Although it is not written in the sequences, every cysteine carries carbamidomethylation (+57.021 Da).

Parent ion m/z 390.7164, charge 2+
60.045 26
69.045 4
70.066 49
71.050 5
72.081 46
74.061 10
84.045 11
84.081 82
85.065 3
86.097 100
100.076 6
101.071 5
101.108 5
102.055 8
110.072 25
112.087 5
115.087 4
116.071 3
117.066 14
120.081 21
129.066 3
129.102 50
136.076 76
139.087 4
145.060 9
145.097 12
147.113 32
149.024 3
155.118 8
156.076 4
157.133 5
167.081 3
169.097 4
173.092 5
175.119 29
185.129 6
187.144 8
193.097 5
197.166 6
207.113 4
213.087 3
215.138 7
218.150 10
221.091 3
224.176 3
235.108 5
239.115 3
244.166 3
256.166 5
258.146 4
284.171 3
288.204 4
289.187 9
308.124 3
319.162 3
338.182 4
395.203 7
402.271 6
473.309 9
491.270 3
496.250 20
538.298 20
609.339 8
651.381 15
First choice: SGYALAAK
Match confidence: confident
Modifications: none
Precursor error: +0.6 ppm
Explained intensity: 50%
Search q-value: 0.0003
Measured neutral mass: 779.418 Da
Marked peaks:
60.045 26 a1
69.045 4 none
70.066 49 none
71.050 5 none
72.081 46 none
74.061 10 none
84.045 11 none
84.081 82 imm K-NH3
85.065 3 none
86.097 100 imm L/I
100.076 6 none
101.071 5 none
101.108 5 imm K
102.055 8 none
110.072 25 none
112.087 5 none
115.087 4 none
116.071 3 none
117.066 14 a2
120.081 21 none
129.066 3 none
129.102 50 y1-H2O
136.076 76 imm Y
139.087 4 none
145.060 9 b2
145.097 12 none
147.113 32 y1
149.024 3 none
155.118 8 none
156.076 4 none
157.133 5 none
167.081 3 none
169.097 4 none
173.092 5 none
175.119 29 none
185.129 6 none
187.144 8 none
193.097 5 none
197.166 6 none
207.113 4 none
213.087 3 none
215.138 7 none
218.150 10 y2
221.091 3 none
224.176 3 none
235.108 5 none
239.115 3 none
244.166 3 none
256.166 5 int ALA
258.146 4 none
284.171 3 none
288.204 4 none
289.187 9 y3
308.124 3 b3
319.162 3 none
338.182 4 none
395.203 7 none
402.271 6 y4
473.309 9 y5
491.270 3 none
496.250 20 none
538.298 20 none
609.339 8 none
651.381 15 none

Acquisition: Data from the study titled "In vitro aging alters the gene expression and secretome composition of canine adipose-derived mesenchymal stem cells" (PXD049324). Taxonomy: Canis lupus familiaris. Sample conditions: strain: adipose-derived mesenchymal stem cells; material: secretome (conditioned culture medium); health: healthy donor; medium: serum-free DMEM low glucose, 48 h; extract: TCA/deoxycholate protein precipitation, trypsin digest. The proteins were cleaved with trypsin. Measured on Q Exactive Plus.